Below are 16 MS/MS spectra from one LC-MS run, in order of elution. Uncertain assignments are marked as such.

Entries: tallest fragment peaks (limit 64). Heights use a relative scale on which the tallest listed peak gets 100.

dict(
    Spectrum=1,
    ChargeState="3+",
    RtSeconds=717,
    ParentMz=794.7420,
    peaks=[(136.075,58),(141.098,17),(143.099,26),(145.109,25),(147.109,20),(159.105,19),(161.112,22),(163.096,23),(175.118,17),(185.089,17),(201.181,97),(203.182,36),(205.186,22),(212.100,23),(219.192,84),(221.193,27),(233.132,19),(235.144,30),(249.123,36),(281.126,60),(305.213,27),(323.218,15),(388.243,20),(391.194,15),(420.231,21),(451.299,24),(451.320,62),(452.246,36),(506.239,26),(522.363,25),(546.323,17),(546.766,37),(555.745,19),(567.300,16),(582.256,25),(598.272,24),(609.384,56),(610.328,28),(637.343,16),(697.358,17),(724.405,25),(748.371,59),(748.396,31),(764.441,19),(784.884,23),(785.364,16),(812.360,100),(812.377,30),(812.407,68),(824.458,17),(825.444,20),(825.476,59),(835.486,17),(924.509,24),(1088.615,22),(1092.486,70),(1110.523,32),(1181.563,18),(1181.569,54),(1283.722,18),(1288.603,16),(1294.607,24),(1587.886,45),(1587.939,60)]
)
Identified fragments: 451.320 (y1), 522.363 (y2), 609.384 (y3), 724.405 (y4), 825.476 (y5), 452.246 (b1), 610.328 (b3), 697.358 (b4), 812.377 (b5), 1110.523 (b8), 1181.563 (b9), 1294.607 (b10), 546.323 (b3-CH4SO), 1092.486 (b8-H2O), 136.075 (immonium Y), 305.213 (tag ion)
Best match: [iTRAQ8plex]-M[Oxidation]SASDPNSAIYVTDSAK[iTRAQ8plex] via the M+1 peak
Reliability: 99%
Other possibilities: none in contention
Chemical formula: C87[13C]14H165N25[15N]2O36S

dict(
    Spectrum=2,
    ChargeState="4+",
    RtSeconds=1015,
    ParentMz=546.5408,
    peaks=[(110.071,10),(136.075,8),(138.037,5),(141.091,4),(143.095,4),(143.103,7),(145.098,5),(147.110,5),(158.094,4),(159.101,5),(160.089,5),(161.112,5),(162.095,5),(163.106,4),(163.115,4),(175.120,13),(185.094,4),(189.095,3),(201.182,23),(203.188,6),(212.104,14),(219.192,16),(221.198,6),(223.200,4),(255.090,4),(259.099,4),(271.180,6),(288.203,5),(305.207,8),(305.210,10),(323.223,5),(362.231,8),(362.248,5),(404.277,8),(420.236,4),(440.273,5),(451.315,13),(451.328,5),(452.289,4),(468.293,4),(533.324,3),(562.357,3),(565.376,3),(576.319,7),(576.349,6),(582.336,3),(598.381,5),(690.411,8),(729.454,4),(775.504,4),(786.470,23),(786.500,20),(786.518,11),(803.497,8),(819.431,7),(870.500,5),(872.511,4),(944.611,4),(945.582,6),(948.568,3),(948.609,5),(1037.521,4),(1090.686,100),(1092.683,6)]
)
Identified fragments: 451.315 (y1), 404.277 (b1), 576.319 (b3), 819.431 (b6), 1037.521 (b8), 305.210 (tag ion)
Best match: [iTRAQ8plex]-VGDEGGFAPNIQENK[iTRAQ8plex]
Reliability: 25%
Other possibilities: none in contention

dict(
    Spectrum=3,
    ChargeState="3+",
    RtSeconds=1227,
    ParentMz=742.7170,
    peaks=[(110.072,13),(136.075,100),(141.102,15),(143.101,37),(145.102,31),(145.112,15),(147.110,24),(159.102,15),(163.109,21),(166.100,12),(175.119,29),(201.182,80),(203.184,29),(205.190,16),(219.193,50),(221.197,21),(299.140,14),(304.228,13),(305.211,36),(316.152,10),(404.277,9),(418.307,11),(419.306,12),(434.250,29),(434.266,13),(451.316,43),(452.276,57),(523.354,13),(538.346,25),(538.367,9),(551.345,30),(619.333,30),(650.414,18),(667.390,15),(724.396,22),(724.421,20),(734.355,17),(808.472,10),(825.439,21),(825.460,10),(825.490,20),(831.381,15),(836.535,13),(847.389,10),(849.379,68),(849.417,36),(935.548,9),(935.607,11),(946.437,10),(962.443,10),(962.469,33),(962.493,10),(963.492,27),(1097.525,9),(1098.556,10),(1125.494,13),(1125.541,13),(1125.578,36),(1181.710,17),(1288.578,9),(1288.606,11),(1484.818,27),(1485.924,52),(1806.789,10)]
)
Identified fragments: 451.316 (y1), 538.346 (y2), 667.390 (y3), 724.421 (y4), 825.460 (y5), 434.250 (b1), 619.333 (b3), 734.355 (b4), 849.379 (b5), 962.469 (b6), 1125.541 (b7), 1288.606 (b8), 831.381 (b5-H2O), 136.075 (immonium Y), 305.211 (tag ion)
Best match: [iTRAQ8plex]-EGQN[Deamidated]DIYYITGESK[iTRAQ8plex]
Reliability: 99%
Other possibilities: none in contention
Chemical formula: C84[13C]14H152N22[15N]2O34

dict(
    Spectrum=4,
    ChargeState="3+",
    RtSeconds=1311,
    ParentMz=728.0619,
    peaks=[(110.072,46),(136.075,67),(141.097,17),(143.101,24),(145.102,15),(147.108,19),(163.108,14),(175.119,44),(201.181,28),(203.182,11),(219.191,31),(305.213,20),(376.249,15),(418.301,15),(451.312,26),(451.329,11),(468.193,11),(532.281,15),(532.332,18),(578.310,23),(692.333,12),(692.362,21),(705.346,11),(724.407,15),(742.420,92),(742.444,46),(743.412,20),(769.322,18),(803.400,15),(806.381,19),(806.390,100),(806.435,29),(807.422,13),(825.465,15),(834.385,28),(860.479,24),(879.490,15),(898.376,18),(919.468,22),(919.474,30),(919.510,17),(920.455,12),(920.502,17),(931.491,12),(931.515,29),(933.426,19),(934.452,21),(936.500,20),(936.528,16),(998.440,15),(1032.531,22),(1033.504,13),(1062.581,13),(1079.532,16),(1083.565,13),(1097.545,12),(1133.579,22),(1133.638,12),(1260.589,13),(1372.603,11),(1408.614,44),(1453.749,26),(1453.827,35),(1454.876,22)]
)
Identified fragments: 175.119 (y1), 532.281 (y6), 742.420 (y8), 879.490 (y9), 936.500 (y10), 418.301 (b1), 532.332 (b2), 860.479 (b6), 931.515 (b7), 1133.579 (b9), 724.407 (y8-H2O), 919.474 (y10-NH3), 931.491 (b17-H2O 2+), 110.072 (immonium H), 305.213 (tag ion)
Best match: [iTRAQ8plex]-INVN[Deamidated]GGAMALGHPLGATGAR
Reliability: 95%
Other possibilities: none in contention
Chemical formula: C86[13C]7H156N29[15N]O28S

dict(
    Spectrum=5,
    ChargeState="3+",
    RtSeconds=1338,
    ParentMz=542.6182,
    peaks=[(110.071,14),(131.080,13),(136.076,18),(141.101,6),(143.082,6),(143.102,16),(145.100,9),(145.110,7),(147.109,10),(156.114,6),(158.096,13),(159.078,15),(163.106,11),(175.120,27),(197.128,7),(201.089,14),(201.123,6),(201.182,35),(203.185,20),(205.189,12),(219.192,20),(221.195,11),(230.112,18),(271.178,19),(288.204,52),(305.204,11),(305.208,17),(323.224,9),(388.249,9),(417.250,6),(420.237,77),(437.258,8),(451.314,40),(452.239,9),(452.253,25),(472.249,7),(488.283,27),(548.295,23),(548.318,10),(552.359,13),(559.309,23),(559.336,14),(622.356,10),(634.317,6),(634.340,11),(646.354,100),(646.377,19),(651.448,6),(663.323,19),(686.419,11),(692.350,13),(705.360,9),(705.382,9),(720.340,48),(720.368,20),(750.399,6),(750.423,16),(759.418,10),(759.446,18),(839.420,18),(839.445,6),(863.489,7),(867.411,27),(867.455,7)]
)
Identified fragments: 175.120 (y1), 288.204 (y2), 417.250 (y3), 488.283 (y4), 559.309 (y5), 646.354 (y6), 759.446 (y7), 420.237 (b1), 548.295 (b2), 663.323 (b3), 720.340 (b4), 867.411 (b5), 158.096 (y1-NH3), 271.178 (y2-NH3), 692.350 (a4), 839.420 (a5), 131.080 (internal SA-CO), 143.082 (internal AA), 159.078 (internal SA), 201.089 (internal AE), 201.123 (internal IS), 230.112 (internal SAA)
Best match: [iTRAQ8plex]-DQN[Deamidated]GFISAAELR
Reliability: 99%
Other possibilities: none in contention
Chemical formula: C63[13C]7H112N19[15N]O24

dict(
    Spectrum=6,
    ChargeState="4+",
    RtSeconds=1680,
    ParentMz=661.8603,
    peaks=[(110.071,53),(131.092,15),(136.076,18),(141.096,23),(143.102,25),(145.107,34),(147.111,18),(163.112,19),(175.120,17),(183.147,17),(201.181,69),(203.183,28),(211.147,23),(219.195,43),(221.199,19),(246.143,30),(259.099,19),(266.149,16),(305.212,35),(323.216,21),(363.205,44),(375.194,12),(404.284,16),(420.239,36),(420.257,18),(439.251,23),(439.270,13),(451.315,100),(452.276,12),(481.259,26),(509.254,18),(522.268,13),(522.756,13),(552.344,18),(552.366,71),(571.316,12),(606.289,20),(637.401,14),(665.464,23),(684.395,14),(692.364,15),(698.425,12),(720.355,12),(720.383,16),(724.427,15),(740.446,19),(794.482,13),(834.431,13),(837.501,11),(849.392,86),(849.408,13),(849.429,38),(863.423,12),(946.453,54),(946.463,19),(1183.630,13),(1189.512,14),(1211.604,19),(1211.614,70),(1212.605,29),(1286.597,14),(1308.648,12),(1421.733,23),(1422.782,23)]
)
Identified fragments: 451.315 (y1), 552.366 (y2), 794.482 (y4), 420.239 (b1), 720.355 (b3), 849.408 (b4), 946.453 (b5), 1211.604 (b8), 1308.648 (b9), 1421.733 (b10), 692.364 (a3), 266.149 (internal PPA), 363.205 (internal PPPA), 439.251 (internal PLID), 110.071 (immonium H), 136.076 (immonium Y), 305.212 (tag ion), 1212.605 (b8 iso1)
Best match: [iTRAQ8plex]-DYHEPPPAPLIDAEELTK[iTRAQ8plex] via the M+1 peak
Reliability: 99%
Other possibilities: none in contention
Chemical formula: C106[13C]14H187N27[15N]2O37

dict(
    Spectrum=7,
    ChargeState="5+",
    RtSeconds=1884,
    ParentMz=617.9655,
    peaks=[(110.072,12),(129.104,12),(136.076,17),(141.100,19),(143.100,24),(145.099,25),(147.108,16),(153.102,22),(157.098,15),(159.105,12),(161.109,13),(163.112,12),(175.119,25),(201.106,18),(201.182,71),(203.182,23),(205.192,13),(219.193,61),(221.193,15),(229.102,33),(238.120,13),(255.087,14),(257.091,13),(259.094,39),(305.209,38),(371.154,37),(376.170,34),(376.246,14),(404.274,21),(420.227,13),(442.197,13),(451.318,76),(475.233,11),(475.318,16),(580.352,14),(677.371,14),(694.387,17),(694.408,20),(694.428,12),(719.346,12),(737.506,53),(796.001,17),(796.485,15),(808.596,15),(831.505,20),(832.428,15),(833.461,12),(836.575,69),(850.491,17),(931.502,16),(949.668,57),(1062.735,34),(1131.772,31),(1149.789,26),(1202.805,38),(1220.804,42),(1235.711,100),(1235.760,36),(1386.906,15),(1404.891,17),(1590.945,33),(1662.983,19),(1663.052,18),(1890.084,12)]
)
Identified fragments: 451.318 (y1), 580.352 (y2), 694.408 (y3), 850.491 (y5), 737.506 (b1), 836.575 (b2), 949.668 (b3), 1062.735 (b4), 1149.789 (b5), 1220.804 (b6), 1404.891 (b8), 1590.945 (b10), 796.001 (b10 2+), 831.505 (b11 2+), 1890.084 (b13), 677.371 (y3-NH3), 833.461 (y5-NH3), 832.428 (y13-NH3 2+), 1131.772 (b5-H2O), 1202.805 (b6-H2O), 1386.906 (b8-H2O), 694.428 (b8-NH3 2+), 808.596 (a2), 371.154 (internal PSAD), 475.233 (internal PMFV), 305.209 (tag ion)
Best match: [iTRAQ8plex]-K[iTRAQ8plex]VIISAPSADAPMFVVGVNEK[iTRAQ8plex] via the M+1 peak
Reliability: 99%
Other possibilities: none in contention
Chemical formula: C119[13C]21H234N33[15N]3O38S

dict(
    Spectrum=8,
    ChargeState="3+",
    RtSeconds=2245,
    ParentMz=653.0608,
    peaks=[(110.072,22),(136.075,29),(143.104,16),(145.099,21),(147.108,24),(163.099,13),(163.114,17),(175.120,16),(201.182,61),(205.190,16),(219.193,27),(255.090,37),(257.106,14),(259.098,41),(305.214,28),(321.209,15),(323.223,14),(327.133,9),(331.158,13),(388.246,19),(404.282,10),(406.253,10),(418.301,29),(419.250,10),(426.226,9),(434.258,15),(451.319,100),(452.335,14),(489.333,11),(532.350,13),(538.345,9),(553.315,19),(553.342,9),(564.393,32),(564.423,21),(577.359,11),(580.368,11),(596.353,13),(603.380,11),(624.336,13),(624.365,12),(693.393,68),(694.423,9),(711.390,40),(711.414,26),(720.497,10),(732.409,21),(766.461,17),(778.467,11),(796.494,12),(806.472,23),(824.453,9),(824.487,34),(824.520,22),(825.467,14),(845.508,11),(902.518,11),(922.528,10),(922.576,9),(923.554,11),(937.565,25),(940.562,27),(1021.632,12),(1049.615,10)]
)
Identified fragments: 451.319 (y1), 564.393 (y2), 418.301 (b1), 489.333 (b2), 603.380 (b3), 732.409 (b4), 845.508 (b5), 902.518 (b6), 694.423 (y3-NH3), 305.214 (tag ion)
Best match: [iTRAQ8plex]-LANEIGFPVM[Oxidation]IK[iTRAQ8plex] via the M+1 peak
Reliability: 98%
Other possibilities: none in contention
Chemical formula: C76[13C]14H150N20[15N]2O23S

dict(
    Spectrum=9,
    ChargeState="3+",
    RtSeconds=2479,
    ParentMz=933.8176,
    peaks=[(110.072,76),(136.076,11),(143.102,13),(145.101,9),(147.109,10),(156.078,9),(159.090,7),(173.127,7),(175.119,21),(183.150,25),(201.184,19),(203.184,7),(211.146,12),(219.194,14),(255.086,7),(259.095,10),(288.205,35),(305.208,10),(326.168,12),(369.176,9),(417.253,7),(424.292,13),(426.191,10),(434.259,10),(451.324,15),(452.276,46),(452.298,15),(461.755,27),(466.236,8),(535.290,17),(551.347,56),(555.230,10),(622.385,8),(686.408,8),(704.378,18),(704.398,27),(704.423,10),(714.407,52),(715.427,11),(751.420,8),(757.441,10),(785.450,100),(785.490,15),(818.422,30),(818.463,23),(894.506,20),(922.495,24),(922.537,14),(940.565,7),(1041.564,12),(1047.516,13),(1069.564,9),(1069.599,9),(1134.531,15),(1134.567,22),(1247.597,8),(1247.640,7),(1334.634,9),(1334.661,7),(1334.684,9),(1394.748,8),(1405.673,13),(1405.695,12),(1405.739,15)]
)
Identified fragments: 175.119 (y1), 288.205 (y2), 417.253 (y3), 704.398 (y6), 818.422 (y7), 1047.516 (y9), 1134.531 (y10), 1247.640 (y11), 1334.661 (y12), 1405.695 (y13), 452.276 (b1), 551.347 (b2), 714.407 (b3), 785.450 (b4), 922.495 (b5), 461.755 (b5 2+), 1069.564 (b6), 535.290 (b6 2+), 1394.748 (b9), 1247.597 (b20-H2O 2+), 424.292 (a1), 686.408 (a3), 183.150 (internal PI-CO), 211.146 (internal PI), 110.072 (immonium H), 136.076 (immonium Y)
Best match: [iTRAQ8plex]-FVYAHFPIN[Deamidated]ASISNN[Deamidated]NSSIEIR
Reliability: 60%
Other possibilities: [iTRAQ8plex]-FVYAHFPIN[Deamidated]ASISNNN[Deamidated]SSIEIR 20%; [iTRAQ8plex]-FVYAHFPIN[Deamidated]ASISN[Deamidated]NNSSIEIR 15%

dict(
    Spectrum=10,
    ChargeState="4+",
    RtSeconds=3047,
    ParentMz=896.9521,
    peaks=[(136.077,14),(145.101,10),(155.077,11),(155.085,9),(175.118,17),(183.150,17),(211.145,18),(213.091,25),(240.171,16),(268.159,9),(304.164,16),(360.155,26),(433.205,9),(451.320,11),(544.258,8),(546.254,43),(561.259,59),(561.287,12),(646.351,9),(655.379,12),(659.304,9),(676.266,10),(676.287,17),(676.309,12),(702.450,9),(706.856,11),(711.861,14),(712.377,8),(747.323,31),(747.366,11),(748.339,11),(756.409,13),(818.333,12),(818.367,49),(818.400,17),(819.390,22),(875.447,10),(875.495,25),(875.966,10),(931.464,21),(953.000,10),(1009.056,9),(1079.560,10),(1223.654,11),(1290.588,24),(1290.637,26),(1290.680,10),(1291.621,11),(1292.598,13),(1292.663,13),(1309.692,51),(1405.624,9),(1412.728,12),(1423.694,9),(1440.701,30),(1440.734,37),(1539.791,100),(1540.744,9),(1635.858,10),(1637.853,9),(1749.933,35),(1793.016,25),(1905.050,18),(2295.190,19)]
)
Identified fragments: 175.118 (y1), 304.164 (y2), 433.205 (y3), 561.259 (y4), 676.287 (y5), 747.323 (y6), 818.367 (y7), 931.464 (y8), 1290.588 (y11), 1405.624 (y12), 702.450 (b3), 1309.692 (b8), 1440.734 (b9), 1539.791 (b10), 1749.933 (b12), 1009.056 (b15 2+), 2295.190 (b17), 1292.663 (b8-NH3), 646.351 (b8-H2O 2+), 1423.694 (b9-NH3), 711.861 (b9-H2O 2+), 1412.728 (a9), 183.150 (internal PL-CO), 211.145 (internal PL), 360.155 (internal PDF), 546.254 (internal PGIYD), 136.077 (immonium Y)
Best match: [iTRAQ8plex]-QLRPYMESMVPLPGIYDPDFIAAN[Deamidated]QEER
Reliability: 98%
Other possibilities: none in contention
Chemical formula: C153[13C]7H246N39[15N]O49S2

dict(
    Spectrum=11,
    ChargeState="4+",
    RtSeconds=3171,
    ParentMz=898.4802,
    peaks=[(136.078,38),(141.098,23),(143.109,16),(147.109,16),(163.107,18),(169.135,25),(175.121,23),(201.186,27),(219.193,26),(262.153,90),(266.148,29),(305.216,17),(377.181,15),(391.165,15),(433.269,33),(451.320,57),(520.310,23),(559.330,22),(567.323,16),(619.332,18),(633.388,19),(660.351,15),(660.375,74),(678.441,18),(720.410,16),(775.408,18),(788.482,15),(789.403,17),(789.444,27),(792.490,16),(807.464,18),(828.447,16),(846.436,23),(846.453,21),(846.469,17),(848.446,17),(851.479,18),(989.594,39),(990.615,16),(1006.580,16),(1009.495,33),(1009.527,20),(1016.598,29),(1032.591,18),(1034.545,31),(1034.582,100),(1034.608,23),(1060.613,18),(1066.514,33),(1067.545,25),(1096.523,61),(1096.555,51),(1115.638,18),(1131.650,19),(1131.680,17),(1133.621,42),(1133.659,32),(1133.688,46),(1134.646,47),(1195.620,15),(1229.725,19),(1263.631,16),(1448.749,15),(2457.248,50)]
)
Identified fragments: 175.121 (y1), 262.153 (y2), 377.181 (y3), 660.375 (y6), 775.408 (y7), 846.436 (y8), 1009.495 (y9), 1096.523 (y10), 1195.620 (y11), 1448.749 (y14), 1096.555 (y21 2+), 2457.248 (y24), 433.269 (b1), 520.310 (b2), 633.388 (b3), 720.410 (b4), 807.464 (b5), 1034.582 (b7), 1133.659 (b8), 789.444 (b5-H2O), 1115.638 (b8-H2O), 136.078 (immonium Y), 305.216 (tag ion)
Best match: [iTRAQ8plex]-QSLSSLNVPPAPITPDYGGPVVSYADGILDSR via the M+1 peak
Reliability: 99%
Other possibilities: none in contention
Chemical formula: C153[13C]7H253N40[15N]O52

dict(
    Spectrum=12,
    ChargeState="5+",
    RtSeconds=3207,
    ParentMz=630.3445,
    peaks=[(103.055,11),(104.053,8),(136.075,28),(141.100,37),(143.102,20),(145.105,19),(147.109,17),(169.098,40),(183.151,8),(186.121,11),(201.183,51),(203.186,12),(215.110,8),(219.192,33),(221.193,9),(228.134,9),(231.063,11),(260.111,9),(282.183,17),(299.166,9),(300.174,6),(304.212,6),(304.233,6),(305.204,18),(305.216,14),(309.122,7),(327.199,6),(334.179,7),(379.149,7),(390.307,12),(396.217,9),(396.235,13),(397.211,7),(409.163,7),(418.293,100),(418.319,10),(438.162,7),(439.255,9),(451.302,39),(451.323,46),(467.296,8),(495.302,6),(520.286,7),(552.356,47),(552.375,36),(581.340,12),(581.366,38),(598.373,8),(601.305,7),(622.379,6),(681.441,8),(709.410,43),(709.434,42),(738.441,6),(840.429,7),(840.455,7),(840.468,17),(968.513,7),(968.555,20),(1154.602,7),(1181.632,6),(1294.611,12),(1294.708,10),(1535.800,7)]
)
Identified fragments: 451.323 (y1), 552.375 (y2), 1181.632 (y8), 1294.708 (y9), 418.293 (b1), 581.366 (b2), 709.410 (b3), 840.455 (b4), 968.513 (b5), 1154.602 (b7), 390.307 (a1), 282.183 (internal PAI), 104.053 (immonium M), 136.075 (immonium Y)
Best match: [iTRAQ8plex]-LYQMQAN[Deamidated]GTLLFPAIN[Deamidated]VNDSVTK[iTRAQ8plex]
Reliability: 60%
Other possibilities: [iTRAQ8plex]-LYQMQAN[Deamidated]GTLLFPAINVN[Deamidated]DSVTK[iTRAQ8plex] 20%

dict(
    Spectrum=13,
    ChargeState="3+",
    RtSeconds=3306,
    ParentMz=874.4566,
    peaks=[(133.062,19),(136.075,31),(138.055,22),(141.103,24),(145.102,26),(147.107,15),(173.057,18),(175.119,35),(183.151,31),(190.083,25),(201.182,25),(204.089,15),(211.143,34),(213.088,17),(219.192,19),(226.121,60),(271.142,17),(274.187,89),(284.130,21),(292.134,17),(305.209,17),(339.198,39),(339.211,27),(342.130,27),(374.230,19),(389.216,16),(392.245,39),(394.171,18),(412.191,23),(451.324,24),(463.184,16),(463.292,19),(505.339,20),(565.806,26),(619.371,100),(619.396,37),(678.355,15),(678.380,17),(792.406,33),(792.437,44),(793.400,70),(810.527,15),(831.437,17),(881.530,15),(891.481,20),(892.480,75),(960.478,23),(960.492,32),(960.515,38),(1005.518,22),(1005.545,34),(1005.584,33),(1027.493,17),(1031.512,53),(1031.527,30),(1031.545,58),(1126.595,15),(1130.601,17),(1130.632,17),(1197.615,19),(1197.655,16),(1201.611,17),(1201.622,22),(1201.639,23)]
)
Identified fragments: 133.062 (y1), 190.083 (y2), 463.184 (y5), 392.245 (b1), 619.371 (b3), 831.437 (b5), 960.492 (b6), 1031.527 (b7), 1130.601 (b8), 1201.639 (b9), 173.057 (y2-NH3), 271.142 (internal QAA), 342.130 (internal PDE), 136.075 (immonium Y)
Best match: [iTRAQ8plex]-SINPDEAVAYGAAVQAAILSGEGN
Reliability: 90%
Other possibilities: none in contention
Chemical formula: C106[13C]7H181N30[15N]O40

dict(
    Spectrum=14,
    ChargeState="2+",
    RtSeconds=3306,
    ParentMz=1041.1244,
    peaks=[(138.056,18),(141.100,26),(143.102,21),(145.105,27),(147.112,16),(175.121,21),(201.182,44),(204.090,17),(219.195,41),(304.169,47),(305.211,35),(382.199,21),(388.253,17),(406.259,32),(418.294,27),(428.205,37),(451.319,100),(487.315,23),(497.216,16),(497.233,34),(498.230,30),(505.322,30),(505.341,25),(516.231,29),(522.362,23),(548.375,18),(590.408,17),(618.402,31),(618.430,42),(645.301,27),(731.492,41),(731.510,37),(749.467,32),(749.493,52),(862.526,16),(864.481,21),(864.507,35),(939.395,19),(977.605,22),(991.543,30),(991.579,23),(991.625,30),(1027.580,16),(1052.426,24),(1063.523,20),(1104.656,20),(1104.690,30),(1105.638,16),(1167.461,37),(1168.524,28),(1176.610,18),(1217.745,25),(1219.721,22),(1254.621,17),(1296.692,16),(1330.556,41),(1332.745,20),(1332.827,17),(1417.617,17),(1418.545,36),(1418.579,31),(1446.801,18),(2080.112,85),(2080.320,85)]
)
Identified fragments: 451.319 (y1), 522.362 (y2), 749.493 (y4), 864.507 (y5), 977.605 (y6), 1219.721 (y8), 406.259 (b1), 505.322 (b2), 618.402 (b3), 731.492 (b4), 862.526 (b5), 991.579 (b6), 1104.656 (b7), 1217.745 (b8), 1446.801 (b10), 1332.745 (y9-H2O), 487.315 (b2-H2O), 590.408 (a3), 305.211 (tag ion)
Best match: [iTRAQ8plex]-TVLIMELIN[Deamidated]NIAK[iTRAQ8plex]
Reliability: 95%
Other possibilities: none in contention
Chemical formula: C80[13C]14H165N21[15N]2O26S

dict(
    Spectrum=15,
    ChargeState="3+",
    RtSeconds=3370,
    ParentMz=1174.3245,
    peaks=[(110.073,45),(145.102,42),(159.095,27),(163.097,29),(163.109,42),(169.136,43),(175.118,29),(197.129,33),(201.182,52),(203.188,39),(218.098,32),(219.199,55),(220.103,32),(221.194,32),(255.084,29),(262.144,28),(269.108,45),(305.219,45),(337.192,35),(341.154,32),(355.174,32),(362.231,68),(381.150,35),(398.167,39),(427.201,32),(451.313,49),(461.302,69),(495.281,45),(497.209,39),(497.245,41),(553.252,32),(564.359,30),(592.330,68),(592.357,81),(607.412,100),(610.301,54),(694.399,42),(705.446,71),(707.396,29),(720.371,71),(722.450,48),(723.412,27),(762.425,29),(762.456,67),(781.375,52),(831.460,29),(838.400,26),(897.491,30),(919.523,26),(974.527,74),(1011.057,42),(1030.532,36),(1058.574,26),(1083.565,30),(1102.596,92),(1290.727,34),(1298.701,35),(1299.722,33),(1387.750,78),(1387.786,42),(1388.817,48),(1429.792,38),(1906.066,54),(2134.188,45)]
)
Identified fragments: 451.313 (y1), 607.412 (y3), 722.450 (y4), 1290.727 (y10), 1387.786 (y11), 694.399 (y11 2+), 362.231 (b1), 461.302 (b2), 592.357 (b3), 762.456 (b5), 974.527 (b7), 1102.596 (b8), 1298.701 (b10), 831.460 (b13 2+), 1906.066 (b15), 1011.057 (b16 2+), 2134.188 (b17), 1058.574 (b17-H2O 2+), 564.359 (a3), 398.167 (internal GPDQ), 495.281 (internal ILHM), 110.073 (immonium H)
Best match: [iTRAQ8plex]-GVMLGPDQPVILHMLDIPPAAESLN[Deamidated]GVK[iTRAQ8plex]
Reliability: 90%
Other possibilities: none in contention
Chemical formula: C144[13C]14H262N38[15N]2O45S2

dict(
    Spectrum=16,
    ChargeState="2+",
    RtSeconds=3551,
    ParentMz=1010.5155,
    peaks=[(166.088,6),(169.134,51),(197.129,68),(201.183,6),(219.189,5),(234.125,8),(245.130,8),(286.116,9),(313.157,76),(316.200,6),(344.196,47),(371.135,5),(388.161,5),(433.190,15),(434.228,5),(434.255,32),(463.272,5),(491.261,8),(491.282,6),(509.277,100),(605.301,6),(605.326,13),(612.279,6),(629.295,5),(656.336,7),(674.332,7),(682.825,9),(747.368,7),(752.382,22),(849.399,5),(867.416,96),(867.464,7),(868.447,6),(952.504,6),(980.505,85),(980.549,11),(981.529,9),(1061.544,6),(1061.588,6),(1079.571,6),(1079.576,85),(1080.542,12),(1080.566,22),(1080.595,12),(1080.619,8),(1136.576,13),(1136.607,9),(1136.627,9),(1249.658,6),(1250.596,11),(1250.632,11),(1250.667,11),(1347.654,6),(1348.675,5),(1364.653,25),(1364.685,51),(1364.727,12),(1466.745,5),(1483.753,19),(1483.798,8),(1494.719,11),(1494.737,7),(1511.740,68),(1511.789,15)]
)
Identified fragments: 166.088 (y1), 313.157 (y2), 509.277 (y4), 656.336 (y5), 434.255 (b1), 491.282 (b2), 605.326 (b3), 752.382 (b4), 867.416 (b5), 980.505 (b6), 1079.571 (b7), 1136.576 (b8), 1250.632 (b9), 1364.685 (b10), 1511.740 (b11), 849.399 (b5-H2O), 1061.544 (b7-H2O), 1347.654 (b10-NH3), 1494.719 (b11-NH3), 952.504 (a6), 1483.753 (a11), 169.134 (internal PV-CO), 197.129 (internal PV), 245.130 (internal FP), 286.116 (internal GNN), 344.196 (internal FPV)
Best match: [iTRAQ8plex]-EGNFDLVGNNFPVFF
Reliability: 99%
Other possibilities: none in contention
Chemical formula: C89[13C]7H134N21[15N]O26

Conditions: The origin of the sample is Arachis hypogaea. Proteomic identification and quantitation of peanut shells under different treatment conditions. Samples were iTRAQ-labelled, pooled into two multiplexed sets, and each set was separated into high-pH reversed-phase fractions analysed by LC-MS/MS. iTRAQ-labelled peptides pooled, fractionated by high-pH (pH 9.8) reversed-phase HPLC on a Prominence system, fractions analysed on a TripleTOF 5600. The sample: run type: fraction series; material: shell; extract: high-pH reversed-phase peptide fraction; itraq channels: mixed treatment conditions. The peptides result from digestion with trypsin. The data come from TripleTOF 5600.